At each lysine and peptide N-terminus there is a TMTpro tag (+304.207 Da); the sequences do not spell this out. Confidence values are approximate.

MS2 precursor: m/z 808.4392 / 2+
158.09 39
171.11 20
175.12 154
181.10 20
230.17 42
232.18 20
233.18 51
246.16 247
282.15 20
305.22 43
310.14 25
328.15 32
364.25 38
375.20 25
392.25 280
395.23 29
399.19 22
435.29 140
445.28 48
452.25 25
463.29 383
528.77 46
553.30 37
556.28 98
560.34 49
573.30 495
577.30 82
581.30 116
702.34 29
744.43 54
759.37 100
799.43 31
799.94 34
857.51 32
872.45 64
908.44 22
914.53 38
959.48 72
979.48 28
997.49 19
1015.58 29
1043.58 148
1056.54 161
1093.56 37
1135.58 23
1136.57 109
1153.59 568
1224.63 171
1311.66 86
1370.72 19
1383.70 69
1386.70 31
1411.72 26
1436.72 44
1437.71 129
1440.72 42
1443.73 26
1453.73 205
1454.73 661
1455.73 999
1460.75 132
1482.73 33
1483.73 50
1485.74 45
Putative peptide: SAPPSLGEPTEAR, probability 99%
Mods: only the fixed ones; Chemical formula: C63[13C]7H115N17[15N]2O24; Monoisotopic mass: 1614.8538 Da; From protein: Kalirin (Kalrn, A2CG49); Location: 692-704; Species: Mus musculus; Observed mass: 1614.864 Da; Order not fixed by the main ion series: P9-T10
Peak identities: 158.09 is y1-NH3; 171.11 is int(LG); 175.12 is y1; 246.16 is y2; 282.15 is int(PPS); 305.22 is intact tag; 310.14 is int(EPT-H2O); 328.15 is int(EPT); 364.25 is a1; 375.20 is y3; 392.25 is b1; 395.23 is int(PPSL); 399.19 is int(PTEA); 435.29 is a2; 445.28 is b2-H2O; 452.25 is int(PPSLG); 463.29 is b2; 528.77 is y10(2+); 556.28 is y5-NH3; 560.34 is b3; 573.30 is y5; 577.30 is y11(2+); 581.30 is int(PPSLGE); 702.34 is y6; 744.43 is b5; 759.37 is y7; 799.43 is p-H2O(2+); 799.94 is p-H2O(2+) isotope; 857.51 is b6; 872.45 is y8; 914.53 is b7; 959.48 is y9; 1015.58 is a8; 1043.58 is b8; 1056.54 is y10; 1135.58 is y11-H2O; 1136.57 is y11-NH3; 1153.59 is y11; 1224.63 is y12; 1370.72 is b11

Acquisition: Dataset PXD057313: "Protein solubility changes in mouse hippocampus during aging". This sample is of Mus musculus origin. Recorded for this sample: run type: fraction series; material: hippocampus; fraction: 27. Digestion enzyme: trypsin. MS2 spectra: HCD, acquired on Orbitrap Exploris 480.